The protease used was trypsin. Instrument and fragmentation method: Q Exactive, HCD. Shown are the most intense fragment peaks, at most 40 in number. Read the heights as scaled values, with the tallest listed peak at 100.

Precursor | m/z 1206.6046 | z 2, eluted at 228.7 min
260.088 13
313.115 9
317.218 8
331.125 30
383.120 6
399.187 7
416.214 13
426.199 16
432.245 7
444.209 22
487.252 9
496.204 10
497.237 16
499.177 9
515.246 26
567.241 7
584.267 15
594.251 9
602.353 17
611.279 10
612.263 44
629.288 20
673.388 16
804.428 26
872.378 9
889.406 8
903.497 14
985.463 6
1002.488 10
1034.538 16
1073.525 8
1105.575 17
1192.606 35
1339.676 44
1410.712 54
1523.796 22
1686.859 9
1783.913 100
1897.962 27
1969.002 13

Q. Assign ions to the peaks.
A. y3 +GIK (317.22), y4 +D (432.25), y6 +GL (602.35), y7 +A (673.39), y8 +M (804.43), y9 +V (903.50), y10 +M (1034.54), y11 +A (1105.58), y12 +S (1192.61), y13 +F (1339.68), y14 +A (1410.71), y15 +L (1523.80), y16 +Y (1686.86), y17 +P (1783.91), y18 +N (1897.96), y19 +A (1969.00), b3 +SGD (260.09), b4 +A (331.13), b5 +L (444.21), b6 +A (515.25), b7 +N (629.29), b9 +PY (889.41), b10 +L (1002.49), b11 +A (1073.53), b4-H2O (313.12), b5-H2O (426.20), b6-H2O (497.24), b7-H2O (611.28), b7-NH3 (612.26), b9-NH3 (872.38), b10-NH3 (985.46), a5 (416.21), a6 (487.25)

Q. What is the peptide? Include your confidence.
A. SGDALANPYLAFSAMVMAGLDGIK
Match probability: 99%

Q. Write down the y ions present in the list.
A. y3, y4, y6, y7, y8, y9, y10, y11, y12, y13, y14, y15, y16, y17, y18 and y19.

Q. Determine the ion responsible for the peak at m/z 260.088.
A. m/z 260.088 corresponds to b3, i.e. the first 3 residues (SGD), charge 1+.